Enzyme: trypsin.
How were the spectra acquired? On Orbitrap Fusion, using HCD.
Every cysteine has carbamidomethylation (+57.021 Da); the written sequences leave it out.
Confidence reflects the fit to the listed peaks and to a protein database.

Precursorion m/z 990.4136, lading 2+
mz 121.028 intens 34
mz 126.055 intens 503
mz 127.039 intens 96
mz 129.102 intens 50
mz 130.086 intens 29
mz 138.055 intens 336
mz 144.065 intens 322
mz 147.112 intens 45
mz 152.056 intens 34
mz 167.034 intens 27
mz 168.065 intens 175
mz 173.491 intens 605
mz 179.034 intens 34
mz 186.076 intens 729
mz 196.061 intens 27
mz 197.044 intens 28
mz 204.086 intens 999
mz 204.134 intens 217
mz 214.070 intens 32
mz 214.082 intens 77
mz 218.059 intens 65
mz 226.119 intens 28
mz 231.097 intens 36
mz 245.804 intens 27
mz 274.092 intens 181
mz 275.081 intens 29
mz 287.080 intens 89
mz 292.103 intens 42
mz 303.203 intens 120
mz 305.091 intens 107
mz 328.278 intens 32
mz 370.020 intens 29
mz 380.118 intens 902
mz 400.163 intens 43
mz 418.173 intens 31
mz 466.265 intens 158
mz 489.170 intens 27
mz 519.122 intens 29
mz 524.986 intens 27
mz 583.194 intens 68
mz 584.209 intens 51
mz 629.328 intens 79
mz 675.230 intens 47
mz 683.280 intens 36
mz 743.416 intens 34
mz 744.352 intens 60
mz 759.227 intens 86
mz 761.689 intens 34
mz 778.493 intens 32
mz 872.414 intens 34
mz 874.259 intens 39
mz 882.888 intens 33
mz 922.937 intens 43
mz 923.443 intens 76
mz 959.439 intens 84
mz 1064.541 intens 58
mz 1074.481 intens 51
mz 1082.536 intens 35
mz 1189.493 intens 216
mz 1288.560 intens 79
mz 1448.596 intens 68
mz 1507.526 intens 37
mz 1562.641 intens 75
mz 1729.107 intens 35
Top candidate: GCSLNCVDDSQDYYVGK
Confidence in the match: 99%
Modified residues: only the fixed ones
Formula: C81H122N22O32S2
Precursor error: +4.5 ppm
Intensity explained: 22%
Bonds covered: 15 of 16
Species: Homo sapiens
Residues the ladder does not order: G1-C2
Assignments: [(129.10, "y1-18"), (130.09, "y1-17"), (147.11, "y1"), (204.13, "y2"), (218.06, "b2"), (287.08, "b3-18"), (303.20, "y3"), (305.09, "b3"), (400.16, "b4-18"), (418.17, "b4"), (466.27, "y4"), (629.33, "y5"), (744.35, "y6"), (872.41, "y7"), (959.44, "y8"), (1074.48, "y9"), (1189.49, "y10"), (1288.56, "y11"), (1448.60, "y12"), (1562.64, "y13")]